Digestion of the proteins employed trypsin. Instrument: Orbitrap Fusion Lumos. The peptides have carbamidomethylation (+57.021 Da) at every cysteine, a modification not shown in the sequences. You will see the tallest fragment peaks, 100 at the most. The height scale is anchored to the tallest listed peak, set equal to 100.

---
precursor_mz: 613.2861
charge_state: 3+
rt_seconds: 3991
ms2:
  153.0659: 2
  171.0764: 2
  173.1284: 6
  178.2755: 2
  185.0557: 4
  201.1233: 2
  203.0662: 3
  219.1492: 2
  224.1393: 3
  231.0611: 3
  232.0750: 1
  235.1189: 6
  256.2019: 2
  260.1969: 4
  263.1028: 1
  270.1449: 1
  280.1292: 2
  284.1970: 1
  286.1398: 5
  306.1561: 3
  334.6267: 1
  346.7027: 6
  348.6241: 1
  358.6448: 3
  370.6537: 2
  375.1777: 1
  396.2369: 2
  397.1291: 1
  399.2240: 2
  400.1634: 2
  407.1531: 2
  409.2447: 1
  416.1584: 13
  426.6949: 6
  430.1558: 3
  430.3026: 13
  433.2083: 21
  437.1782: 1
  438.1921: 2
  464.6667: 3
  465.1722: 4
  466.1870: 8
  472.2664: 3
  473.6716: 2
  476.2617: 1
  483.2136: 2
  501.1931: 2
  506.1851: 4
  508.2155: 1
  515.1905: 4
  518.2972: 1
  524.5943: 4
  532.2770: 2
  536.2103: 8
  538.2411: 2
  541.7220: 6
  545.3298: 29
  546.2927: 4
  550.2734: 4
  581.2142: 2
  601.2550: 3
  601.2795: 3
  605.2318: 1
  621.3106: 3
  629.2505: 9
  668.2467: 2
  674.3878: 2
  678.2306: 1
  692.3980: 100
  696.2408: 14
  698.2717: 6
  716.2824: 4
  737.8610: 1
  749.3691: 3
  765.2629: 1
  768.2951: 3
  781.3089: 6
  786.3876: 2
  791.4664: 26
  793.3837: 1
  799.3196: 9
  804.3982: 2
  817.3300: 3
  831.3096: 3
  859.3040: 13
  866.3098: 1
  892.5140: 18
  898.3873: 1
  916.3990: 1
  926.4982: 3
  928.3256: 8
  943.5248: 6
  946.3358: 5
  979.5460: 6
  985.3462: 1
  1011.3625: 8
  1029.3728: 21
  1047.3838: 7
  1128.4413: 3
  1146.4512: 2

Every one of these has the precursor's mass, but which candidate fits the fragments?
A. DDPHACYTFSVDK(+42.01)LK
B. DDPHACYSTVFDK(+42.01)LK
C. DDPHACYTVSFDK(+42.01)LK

DDPHACYSTVFDK(+42.01)LK, labeled B. Matched ions (b and y): 12 for A, 21 for B and 15 for C.

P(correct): 90%
Peak annotations: 260.1969 [y(2)]; 430.3026 [y(3)]; 545.3298 [y(4)]; 692.3980 [y(5)]; 346.7027 [y(5)^2+]; 791.4664 [y(6)]; 396.2369 [y(6)^2+]; 892.5140 [y(7)]; 979.5460 [y(8)]; 804.3982 [y(13)^2+]; 231.0611 [b(2)]; 465.1722 [b(4)]; 536.2103 [b(5)]; 696.2408 [b(6)]; 348.6241 [b(6)^2+]; 859.3040 [b(7)]; 430.1558 [b(7)^2+]; 946.3358 [b(8)]; 473.6716 [b(8)^2+]; 1047.3838 [b(9)]; 1146.4512 [b(10)]; 674.3878 [y(5)-H2O]; 678.2306 [b(6)-H2O]; 928.3256 [b(8)-H2O]; 464.6667 [b(8)-H2O^2+]; 1029.3728 [b(9)-H2O]; 515.1905 [b(9)-H2O^2+]; 1128.4413 [b(10)-H2O]; 203.0662 [a(2)]; 437.1782 [a(4)]; 508.2155 [a(5)]; 668.2467 [a(6)]; 831.3096 [a(7)]; 173.1284 [internal TV-CO]; 201.1233 [internal TV]; 232.0750 [internal AC]; 235.1189 [internal PH]; 256.2019 [internal K(+42.01)L-CO]; 263.1028 [internal FD]; 284.1970 [internal K(+42.01)L]; 286.1398 [internal DK(+42.01)]; 306.1561 [internal PHA]; 399.2240 [internal DK(+42.01)L]; 433.2083 [internal FDK(+42.01)]; 466.1870 [internal PHAC]; 532.2770 [internal VFDK(+42.01)]; 546.2927 [internal FDK(+42.01)L]; 629.2505 [internal PHACY]; 716.2824 [internal PHACYS]